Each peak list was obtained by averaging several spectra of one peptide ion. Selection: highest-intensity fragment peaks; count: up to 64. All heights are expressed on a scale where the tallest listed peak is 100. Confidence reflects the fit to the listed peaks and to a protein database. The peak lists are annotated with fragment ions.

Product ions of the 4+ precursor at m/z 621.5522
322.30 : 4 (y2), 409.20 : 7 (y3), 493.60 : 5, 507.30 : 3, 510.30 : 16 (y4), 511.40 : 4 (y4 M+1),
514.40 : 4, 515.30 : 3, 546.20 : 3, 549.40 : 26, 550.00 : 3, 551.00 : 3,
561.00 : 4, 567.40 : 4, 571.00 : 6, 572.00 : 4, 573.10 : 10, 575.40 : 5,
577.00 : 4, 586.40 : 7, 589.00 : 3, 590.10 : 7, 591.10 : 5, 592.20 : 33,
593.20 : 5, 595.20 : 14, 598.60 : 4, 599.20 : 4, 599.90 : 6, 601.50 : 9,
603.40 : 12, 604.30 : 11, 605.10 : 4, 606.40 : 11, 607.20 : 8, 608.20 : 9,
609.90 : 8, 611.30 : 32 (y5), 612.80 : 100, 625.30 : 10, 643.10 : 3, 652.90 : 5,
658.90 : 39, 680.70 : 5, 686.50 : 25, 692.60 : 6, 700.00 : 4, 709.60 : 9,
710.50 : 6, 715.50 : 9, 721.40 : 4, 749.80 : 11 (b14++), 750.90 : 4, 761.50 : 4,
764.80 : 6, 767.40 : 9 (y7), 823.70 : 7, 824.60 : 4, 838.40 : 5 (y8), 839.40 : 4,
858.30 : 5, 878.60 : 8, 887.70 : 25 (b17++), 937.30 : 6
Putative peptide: SPSYDDLNHLVSAVM(ox)AGVTTSFR (prob. 99%)
Modifications: oxidation on M15
Molecular formula: C107H167N29O37S
Intensity explained: 18%
Organism: Schizosaccharomyces pombe
Order not shown by the fragments: S1-V14, F22-R23

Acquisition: The specimen is from Schizosaccharomyces pombe. Fragmentation by CID. Expect fragment mass errors of up to 0.5 m/z.